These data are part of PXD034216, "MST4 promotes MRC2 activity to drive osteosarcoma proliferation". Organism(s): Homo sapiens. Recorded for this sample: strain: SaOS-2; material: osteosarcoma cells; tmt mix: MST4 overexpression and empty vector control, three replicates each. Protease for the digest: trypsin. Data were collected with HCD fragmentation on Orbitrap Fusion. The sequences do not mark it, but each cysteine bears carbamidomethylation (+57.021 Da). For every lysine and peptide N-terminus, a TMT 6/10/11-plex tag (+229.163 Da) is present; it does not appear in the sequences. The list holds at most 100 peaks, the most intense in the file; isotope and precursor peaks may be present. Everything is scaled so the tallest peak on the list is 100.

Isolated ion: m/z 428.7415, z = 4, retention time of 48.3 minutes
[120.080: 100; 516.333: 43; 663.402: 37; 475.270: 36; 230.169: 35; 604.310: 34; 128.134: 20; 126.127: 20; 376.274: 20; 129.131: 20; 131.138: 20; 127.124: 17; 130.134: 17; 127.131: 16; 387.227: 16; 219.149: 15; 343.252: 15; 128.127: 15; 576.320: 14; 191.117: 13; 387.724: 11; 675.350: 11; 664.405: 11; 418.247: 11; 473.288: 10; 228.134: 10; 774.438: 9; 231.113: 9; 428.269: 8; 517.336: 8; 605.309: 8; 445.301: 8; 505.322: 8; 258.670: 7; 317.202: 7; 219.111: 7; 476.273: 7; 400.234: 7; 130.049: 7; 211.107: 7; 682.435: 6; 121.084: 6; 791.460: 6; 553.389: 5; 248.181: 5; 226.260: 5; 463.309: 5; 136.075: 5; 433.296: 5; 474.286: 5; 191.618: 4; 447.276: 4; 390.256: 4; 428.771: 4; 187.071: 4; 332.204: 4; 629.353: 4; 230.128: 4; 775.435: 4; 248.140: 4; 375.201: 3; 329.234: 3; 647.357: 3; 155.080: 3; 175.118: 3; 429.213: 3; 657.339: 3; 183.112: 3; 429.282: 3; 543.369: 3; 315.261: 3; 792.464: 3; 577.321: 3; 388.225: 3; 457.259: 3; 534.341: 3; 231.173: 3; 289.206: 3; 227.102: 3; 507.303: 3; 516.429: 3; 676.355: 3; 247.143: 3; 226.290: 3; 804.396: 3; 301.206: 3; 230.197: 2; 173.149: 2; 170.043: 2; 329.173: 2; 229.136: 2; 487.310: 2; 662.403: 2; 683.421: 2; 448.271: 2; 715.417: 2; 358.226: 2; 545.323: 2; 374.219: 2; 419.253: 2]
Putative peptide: no peptide assigned
Precursor neutral mass: 1710.937 Da